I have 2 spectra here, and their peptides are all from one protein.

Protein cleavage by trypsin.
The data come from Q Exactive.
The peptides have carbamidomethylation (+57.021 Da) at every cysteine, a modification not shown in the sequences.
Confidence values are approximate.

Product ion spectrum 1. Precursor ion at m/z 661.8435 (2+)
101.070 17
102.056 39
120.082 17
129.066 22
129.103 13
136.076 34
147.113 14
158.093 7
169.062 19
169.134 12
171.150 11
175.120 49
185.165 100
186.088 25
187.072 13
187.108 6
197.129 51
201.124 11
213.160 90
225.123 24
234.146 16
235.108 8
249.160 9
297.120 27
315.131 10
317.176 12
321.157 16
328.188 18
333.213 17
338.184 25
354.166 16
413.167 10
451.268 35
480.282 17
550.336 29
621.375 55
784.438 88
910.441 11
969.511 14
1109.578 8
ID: (pyro)-QIEGQYAVIYR (99%)
Peak annotations: 101.070 [imm Q], 102.056 [imm E], 136.076 [imm Y], 158.093 [y1-NH3], 169.062 [internal EG-H2O], 175.120 [y1], 185.165 [internal VI-CO], 186.088 [internal GQ], 187.072 [internal EG], 197.129 [a2], 213.160 [internal VI], 225.123 [b2], 235.108 [internal YA], 297.120 [internal EGQ-H2O], 315.131 [internal EGQ], 321.157 [y2-NH3], 338.184 [y2], 354.166 [b3], 451.268 [y3], 550.336 [y4], 621.375 [y5], 784.438 [y6], 969.511 [y8]

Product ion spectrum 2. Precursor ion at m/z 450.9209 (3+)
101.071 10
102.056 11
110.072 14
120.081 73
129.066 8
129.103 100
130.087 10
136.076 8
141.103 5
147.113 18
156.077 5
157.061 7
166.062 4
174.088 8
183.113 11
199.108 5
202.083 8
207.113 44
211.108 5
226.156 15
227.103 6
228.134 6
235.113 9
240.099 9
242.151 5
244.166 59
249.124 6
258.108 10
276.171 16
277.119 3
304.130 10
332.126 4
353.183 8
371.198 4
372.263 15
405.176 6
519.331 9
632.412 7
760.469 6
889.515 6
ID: INSFEQLFKPK (99%)
Peak annotations: 101.071 [imm Q], 102.056 [imm E], 120.081 [imm F], 129.103 [y1-H2O], 130.087 [y1-NH3], 147.113 [y1], 211.108 [b2-NH3], 226.156 [y2-H2O], 228.134 [b2], 244.166 [y2], 372.263 [y3], 405.176 [internal FEQ], 519.331 [y4], 632.412 [y5], 760.469 [y6], 889.515 [y7]

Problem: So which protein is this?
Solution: Uncharacterized protein (HMPREF9195_02368, A0AA87TFG2, Treponema medium).

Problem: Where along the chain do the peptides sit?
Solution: QIEGQYAVIYR (394-404), INSFEQLFKPK (413-423).

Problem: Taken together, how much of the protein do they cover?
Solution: 22 of 557 residues; coverage 4%.